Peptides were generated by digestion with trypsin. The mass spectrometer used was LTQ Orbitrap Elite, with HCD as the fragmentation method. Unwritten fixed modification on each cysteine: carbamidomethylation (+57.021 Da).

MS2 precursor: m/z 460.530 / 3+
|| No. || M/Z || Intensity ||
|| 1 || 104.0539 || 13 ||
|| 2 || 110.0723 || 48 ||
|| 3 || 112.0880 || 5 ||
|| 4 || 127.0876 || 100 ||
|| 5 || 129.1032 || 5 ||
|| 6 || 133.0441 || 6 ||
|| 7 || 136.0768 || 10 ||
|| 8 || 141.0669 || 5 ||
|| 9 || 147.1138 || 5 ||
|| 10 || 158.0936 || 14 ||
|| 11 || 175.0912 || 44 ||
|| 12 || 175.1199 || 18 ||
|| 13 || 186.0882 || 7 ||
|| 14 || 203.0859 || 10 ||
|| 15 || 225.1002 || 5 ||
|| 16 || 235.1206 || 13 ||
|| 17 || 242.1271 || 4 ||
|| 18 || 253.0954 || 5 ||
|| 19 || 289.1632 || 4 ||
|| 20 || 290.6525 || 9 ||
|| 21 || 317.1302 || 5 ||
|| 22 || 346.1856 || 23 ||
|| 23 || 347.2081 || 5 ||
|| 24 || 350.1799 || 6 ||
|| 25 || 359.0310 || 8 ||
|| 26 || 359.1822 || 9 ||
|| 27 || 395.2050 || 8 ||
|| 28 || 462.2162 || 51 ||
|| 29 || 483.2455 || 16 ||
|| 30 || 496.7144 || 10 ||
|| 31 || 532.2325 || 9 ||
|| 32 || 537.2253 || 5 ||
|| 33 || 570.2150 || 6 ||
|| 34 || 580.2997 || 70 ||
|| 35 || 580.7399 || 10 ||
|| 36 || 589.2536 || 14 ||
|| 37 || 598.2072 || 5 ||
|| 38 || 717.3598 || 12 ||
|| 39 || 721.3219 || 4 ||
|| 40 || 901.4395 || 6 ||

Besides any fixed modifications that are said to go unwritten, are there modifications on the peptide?
No, nothing to report.

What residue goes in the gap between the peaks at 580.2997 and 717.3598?
The gap comes to 137.0601. The residue that fits is histidine (H), residue mass 137.0589.

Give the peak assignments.
mz,ion
175.1199,y1 +R
289.1632,y3 +GG
346.1856,y4 +G
483.2455,y5 +H
242.1271,y5++
580.2997,y6 +P
290.6525,y6++
717.3598,y7 +H
359.1822,y7++
496.7144,y9++ +CD
532.2325,y10++ +A
589.2536,y11++ +N
203.0859,b2 +AM
317.1302,b3 +N
158.0936,y1-NH3
580.7399,y11-NH3++
175.0912,a2
186.0882,int(NA)
225.1002,int(DH-CO)
235.1206,int(HP)
253.0954,int(DH)
104.0539,immonium M
110.0723,immonium H
112.0880,immonium R-NH3
133.0441,immonium C(cam)

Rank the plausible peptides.
AMNACDHPHGGGR
Confidence: 99%
Other candidates: n/a

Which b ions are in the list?
b2 and b3.

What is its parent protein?
Large ribosomal subunit protein uL2m (CAALFM_C300450CA, Q5A7P6), residues 312 to 324.